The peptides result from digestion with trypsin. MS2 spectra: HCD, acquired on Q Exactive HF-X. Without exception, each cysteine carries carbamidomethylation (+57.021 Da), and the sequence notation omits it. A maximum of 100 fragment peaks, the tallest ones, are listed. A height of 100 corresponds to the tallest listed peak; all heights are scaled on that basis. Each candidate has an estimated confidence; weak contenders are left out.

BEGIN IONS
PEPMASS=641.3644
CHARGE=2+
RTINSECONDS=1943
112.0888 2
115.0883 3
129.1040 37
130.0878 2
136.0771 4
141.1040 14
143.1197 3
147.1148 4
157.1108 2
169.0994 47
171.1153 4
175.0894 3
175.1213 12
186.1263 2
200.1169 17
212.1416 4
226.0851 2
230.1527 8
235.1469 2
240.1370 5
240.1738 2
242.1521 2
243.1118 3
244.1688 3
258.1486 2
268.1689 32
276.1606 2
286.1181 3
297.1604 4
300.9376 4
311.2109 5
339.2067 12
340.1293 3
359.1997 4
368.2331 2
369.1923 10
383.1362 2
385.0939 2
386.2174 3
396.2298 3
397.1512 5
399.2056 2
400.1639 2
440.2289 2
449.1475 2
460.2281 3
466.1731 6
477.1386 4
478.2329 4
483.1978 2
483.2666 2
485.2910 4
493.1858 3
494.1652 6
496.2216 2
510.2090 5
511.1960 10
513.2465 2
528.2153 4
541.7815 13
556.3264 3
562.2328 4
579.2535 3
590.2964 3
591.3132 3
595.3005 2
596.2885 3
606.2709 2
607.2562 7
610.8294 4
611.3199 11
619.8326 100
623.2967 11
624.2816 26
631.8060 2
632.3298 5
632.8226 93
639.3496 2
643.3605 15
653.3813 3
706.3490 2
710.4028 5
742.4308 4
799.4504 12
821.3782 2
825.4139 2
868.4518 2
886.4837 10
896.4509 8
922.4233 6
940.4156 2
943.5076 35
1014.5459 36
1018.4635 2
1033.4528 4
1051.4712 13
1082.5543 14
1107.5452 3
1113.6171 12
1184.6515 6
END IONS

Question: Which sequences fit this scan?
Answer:
#1 PAVAGSGVSAGGPVR	probable

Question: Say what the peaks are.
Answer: 169.0994 [b2+], 1014.5459 [y12+], 943.5076 [y11+], 268.1689 [b3+], 643.3605 [y7+], 141.1040 [a2+], 1113.6171 [y13+], 175.1213 [y1+], 799.4504 [y9+], 339.2067 [b4+], 886.4837 [y10+], 1184.6515 [y14+], 240.1370 [internal VSA-H2O], 311.2109 [a4+], 485.2910 [y5+], 742.4308 [y8+], 556.3264 [y6+], 396.2298 [b5+], 258.1486 [internal VSA], 240.1738 [a3+], 157.1108 [y1-H2O+], 242.1521 [internal AVA], 368.2331 [a5+], 483.2666 [b6+], 112.0888 [Imm-R-NH3], 639.3496 [b8+]

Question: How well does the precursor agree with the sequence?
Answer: From the calculated m/z, 641.3491, an error of +23.8 ppm follows.

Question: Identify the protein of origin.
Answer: Small ribosomal subunit protein uS5 (rpsE, A0A2R7ZUI9, Carnobacterium divergens), residues 98 to 112; the same sequence is also encoded elsewhere (other genes: 1).

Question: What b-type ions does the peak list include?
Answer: b2, b3, b4, b5, b6 and b8.

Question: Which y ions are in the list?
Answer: y1, y5, y6, y7, y8, y9, y10, y11, y12, y13 and y14.